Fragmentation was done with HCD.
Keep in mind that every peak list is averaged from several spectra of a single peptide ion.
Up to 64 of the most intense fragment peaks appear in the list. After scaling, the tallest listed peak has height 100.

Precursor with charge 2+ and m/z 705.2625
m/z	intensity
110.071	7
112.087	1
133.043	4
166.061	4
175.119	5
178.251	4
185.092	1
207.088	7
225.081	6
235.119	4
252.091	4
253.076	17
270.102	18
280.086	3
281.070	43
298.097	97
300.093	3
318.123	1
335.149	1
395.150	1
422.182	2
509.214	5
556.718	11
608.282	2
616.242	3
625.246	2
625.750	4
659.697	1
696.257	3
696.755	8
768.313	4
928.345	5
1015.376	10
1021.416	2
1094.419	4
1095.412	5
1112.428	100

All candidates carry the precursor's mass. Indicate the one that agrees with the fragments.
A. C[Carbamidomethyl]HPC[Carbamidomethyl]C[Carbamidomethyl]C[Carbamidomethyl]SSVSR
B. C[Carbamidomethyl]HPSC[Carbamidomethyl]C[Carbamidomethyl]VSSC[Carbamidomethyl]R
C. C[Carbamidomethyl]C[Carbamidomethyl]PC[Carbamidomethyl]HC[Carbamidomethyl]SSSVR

B, C[Carbamidomethyl]HPSC[Carbamidomethyl]C[Carbamidomethyl]VSSC[Carbamidomethyl]R.

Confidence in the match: 99%
Peak assignments:
1112.428 y(9)
298.097 b(2)
270.102 a(2)
556.718 y(9)²⁺
1015.376 y(8)
696.755 precursor-NH3²⁺
110.071 Imm-H
928.345 y(7)
175.119 y(1)
509.214 y(4)
1095.412 y(9)-NH3
768.313 y(6)
133.043 a(1)
1094.419 y(9)-H2O
235.119 internal HP
616.242 y(10)-H2O²⁺
280.086 b(2)-H2O
696.257 precursor-H2O²⁺
625.246 y(10)²⁺
608.282 y(5)
422.182 y(3)
335.149 y(2)
318.123 y(2)-NH3
395.150 b(3)
185.092 internal PS
112.087 Imm-R-NH3